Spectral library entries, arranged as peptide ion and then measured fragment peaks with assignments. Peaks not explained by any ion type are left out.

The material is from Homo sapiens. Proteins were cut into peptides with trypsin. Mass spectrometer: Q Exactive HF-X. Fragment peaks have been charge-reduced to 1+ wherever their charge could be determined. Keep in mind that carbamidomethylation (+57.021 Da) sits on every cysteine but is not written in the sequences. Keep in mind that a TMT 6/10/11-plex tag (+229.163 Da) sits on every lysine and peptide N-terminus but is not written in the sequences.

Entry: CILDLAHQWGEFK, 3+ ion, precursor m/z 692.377
#1 101.0712 0.041 "immonium Q"
#2 102.0552 0.046 "immonium E"
#3 110.0715 1.000 "immonium H"
#4 120.0811 0.082 "immonium F"
#5 159.0921 0.033 "immonium W"
#6 181.1088 0.026 "internal-AH-CO"
#7 187.0719 0.037 "internal-GE"
#8 201.1239 0.017 "internal-LD-CO"
#9 209.1039 0.037 "internal-AH"
#10 229.1190 0.025 "internal-LD"
#11 230.1709 0.362 "whole tag"
#12 266.1256 0.100 "internal-HQ"
#13 322.1880 0.018 "internal-LAH"
#14 337.1628 0.018 "internal-AHQ"
#15 362.2068 0.035 "a1"
#16 376.2768 0.216 "y1"
#17 390.2019 0.115 "b1"
#18 475.2914 0.032 "a2"
#19 503.2875 0.101 "b2"
#20 523.3456 0.172 "y2"
#21 616.3708 0.080 "b3"
#22 634.3774 0.014 "y3-H2O"
#23 652.3889 0.050 "y3"
#24 709.4105 0.258 "y4"
#25 731.3982 0.587 "b4"
#26 816.4864 0.022 "a5"
#27 844.4829 0.277 "b5"
#28 887.5247 0.030 "a6"
#29 895.4908 0.217 "y5"
#30 915.5201 0.389 "b6"
#31 1006.5233 0.053 "y6-NH3"
#32 1023.5514 0.046 "y6"
#33 1024.5844 0.019 "a7"
#34 1052.5775 0.059 "b7"
#35 1160.6093 0.026 "y7"
#36 1180.6375 0.053 "b8"
Match confidence: firm, 99%

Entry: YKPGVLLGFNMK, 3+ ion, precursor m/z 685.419
#1 104.0530 0.025 "immonium M"
#2 120.0811 0.338 "immonium F"
#3 136.0760 0.122 "immonium Y"
#4 155.0819 0.040 "internal-PG"
#5 171.1131 0.016 "internal-LG"
#6 177.1026 0.037 "internal-GF-CO"
#7 205.0978 0.015 "internal-GF"
#8 230.1709 1.000 "whole tag"
#9 254.1499 0.054 "internal-PGV"
#10 262.1195 0.021 "internal-FN"
#11 319.1410 0.017 "internal-GFN"
#12 365.2397 0.063 "a1"
#13 367.2342 0.023 "b2-NH3²⁺"
#14 376.2767 0.323 "y1"
#15 393.2346 0.099 "b1"
#16 507.3171 0.152 "y2"
#17 604.3346 0.032 "y3-NH3"
#18 621.3608 0.151 "y3"
#19 722.4980 0.171 "a2"
#20 750.4938 0.235 "b2"
#21 768.4297 0.073 "y4"
#22 825.4508 0.252 "y5"
#23 876.5733 0.031 "a4"
#24 904.5679 0.274 "b4"
#25 938.5369 0.124 "y6"
#26 975.6413 0.050 "a5"
#27 1003.6366 0.580 "b5"
#28 1051.6202 0.058 "y7"
#29 1088.7266 0.149 "a6"
#30 1116.7214 0.447 "b6"
#31 1201.8101 0.040 "a7"
#32 1229.8053 0.133 "b7"
#33 1286.8274 0.151 "b8"
#34 1304.7638 0.086 "y10"
#35 1547.9397 0.055 "b10"
Match confidence: firm, 99%

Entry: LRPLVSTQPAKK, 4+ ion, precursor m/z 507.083
#1 101.0712 0.049 "immonium Q"
#2 112.0872 0.012 "immonium R-NH3"
#3 230.1710 0.247 "whole tag"
#4 343.2555 0.025 "b1"
#5 367.2719 0.012 "y2²⁺"
#6 376.2767 0.116 "y1"
#7 482.3303 0.094 "b2-NH3"
#8 499.3567 0.045 "b2"
#9 579.3839 0.047 "b3-NH3"
#10 681.4990 0.045 "a4"
#11 692.4678 0.079 "b4-NH3"
#12 709.4951 0.022 "b4"
#13 780.5681 0.061 "a5"
#14 791.5364 0.030 "b5-NH3"
#15 804.5731 0.027 "y3"
#16 808.5620 0.012 "b5"
#17 867.6000 0.020 "a6"
#18 895.5948 0.024 "b6"
#19 901.6257 0.309 "y4"
#20 968.6468 0.064 "a7"
#21 996.6454 0.057 "b7"
#22 1029.6858 0.018 "y5"
#23 1096.7075 0.107 "a8"
#24 1106.6918 0.025 "b8-H2O"
#25 1124.7012 0.095 "b8"
#26 1130.7321 0.029 "y6"
#27 1200.7426 0.011 "y7-NH3"
#28 1217.7660 0.082 "y7"
#29 1292.7972 0.013 "b10"
#30 1316.8328 0.025 "y8"
#31 1526.9713 0.022 "y10"
#32 2025.3193 1.000 "precursor"
Match confidence: firm, 99%

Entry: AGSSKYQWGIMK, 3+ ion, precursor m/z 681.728
#1 136.0761 0.306 "immonium Y"
#2 159.0922 0.034 "immonium W"
#3 230.1710 1.000 "whole tag"
#4 273.2133 0.087 "a1"
#5 301.2083 0.098 "b1"
#6 358.2297 0.043 "b2"
#7 376.2768 0.441 "y1"
#8 445.2610 0.046 "b3"
#9 445.2800 0.026 "b5²⁺"
#10 507.3174 0.227 "y2"
#11 532.2933 0.043 "b4"
#12 620.4014 0.063 "y3"
#13 677.4235 0.262 "y4"
#14 863.5052 0.177 "y5"
#15 991.5642 0.040 "y6"
#16 1024.6219 0.131 "a6"
#17 1052.6169 0.120 "b6"
#18 1152.6813 0.161 "a7"
#19 1154.6240 0.039 "y7"
#20 1180.6759 0.251 "b7"
#21 1366.7587 0.071 "b8"
#22 1423.7784 0.282 "b9"
#23 2043.1725 0.440 "precursor"
Match confidence: firm, 99%